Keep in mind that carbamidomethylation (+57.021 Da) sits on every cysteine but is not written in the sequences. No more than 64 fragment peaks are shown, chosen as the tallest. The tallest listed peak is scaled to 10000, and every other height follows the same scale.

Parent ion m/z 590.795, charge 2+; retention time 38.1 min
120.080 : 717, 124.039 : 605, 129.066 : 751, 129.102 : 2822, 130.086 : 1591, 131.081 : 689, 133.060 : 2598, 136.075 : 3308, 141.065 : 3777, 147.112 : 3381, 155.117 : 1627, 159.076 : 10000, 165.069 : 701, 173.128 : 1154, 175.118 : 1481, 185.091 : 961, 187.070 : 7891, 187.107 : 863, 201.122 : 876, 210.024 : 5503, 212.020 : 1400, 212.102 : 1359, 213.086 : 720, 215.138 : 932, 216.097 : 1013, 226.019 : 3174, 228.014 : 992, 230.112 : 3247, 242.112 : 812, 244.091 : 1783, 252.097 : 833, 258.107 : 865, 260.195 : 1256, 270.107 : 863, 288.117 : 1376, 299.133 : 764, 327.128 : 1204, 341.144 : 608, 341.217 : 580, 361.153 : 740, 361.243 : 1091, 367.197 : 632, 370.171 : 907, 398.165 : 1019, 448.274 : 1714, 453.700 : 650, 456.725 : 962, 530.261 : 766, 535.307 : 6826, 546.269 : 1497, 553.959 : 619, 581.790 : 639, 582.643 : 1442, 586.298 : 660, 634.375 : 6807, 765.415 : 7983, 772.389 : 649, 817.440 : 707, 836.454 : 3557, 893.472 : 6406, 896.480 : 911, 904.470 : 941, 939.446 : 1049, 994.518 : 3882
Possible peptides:
* GETGAMVSSTLK (almost certain)
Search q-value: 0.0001; Species: Mus musculus; Observed mass: 1179.575 Da; Order not fixed by the main ion series: G1-E2
Peaks accounted for:
internal-GA	129.066
y1-H2O	129.102
y1-NH3	130.086
y1	147.112
a2	159.076
b2	187.070
internal-VS	187.107
internal-TGA-H2O	212.102
internal-TL	215.138
internal-TGA	230.112
y2	260.195
b3-H2O	270.107
b3	288.117
b4-H2O	327.128
internal-TGAM	361.153
y3	361.243
b5-H2O	398.165
y4	448.274
y5	535.307
p-H2O^2+	581.790
y6	634.375
y7	765.415
y8	836.454
y9	893.472
y10	994.518

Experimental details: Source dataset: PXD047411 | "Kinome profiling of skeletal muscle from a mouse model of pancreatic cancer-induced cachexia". Source species: Mus musculus. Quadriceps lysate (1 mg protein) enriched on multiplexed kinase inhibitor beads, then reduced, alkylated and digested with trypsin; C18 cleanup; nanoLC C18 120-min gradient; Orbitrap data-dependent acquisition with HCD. The sample: strain: C57BL/6J; material: quadriceps muscle; extract: multiplexed kinase inhibitor bead enrichment. For digestion, trypsin was used. For these measurements the instrument was Q Exactive HF and fragmentation was done by HCD.